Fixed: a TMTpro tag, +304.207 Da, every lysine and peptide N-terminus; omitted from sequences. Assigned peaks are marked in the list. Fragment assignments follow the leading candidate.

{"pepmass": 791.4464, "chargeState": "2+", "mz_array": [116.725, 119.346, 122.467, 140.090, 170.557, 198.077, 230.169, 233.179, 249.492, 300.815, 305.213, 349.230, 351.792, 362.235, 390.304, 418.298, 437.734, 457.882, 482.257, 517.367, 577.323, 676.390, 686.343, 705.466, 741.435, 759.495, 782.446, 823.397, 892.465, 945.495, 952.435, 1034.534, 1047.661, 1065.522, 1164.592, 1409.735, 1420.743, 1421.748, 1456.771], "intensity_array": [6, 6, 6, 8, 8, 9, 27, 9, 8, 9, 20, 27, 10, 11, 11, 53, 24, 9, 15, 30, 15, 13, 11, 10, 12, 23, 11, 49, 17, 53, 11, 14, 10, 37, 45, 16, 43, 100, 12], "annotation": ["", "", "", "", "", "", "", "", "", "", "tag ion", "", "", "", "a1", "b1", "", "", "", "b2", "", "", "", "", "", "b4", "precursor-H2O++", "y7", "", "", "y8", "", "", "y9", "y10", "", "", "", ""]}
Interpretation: LVLELSGEM(diox)VR
Match probability: 0.40
Neutral mass: 1580.878 Da

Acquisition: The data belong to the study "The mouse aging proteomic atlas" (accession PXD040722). The sample was sourced from Mus musculus. Sample details: strain: C57BL/6J; genotype: wild type; mixed in run: ages 6, 15, 24 and 30 months. Cleavage enzyme: trypsin. Data were collected on Orbitrap Fusion Lumos.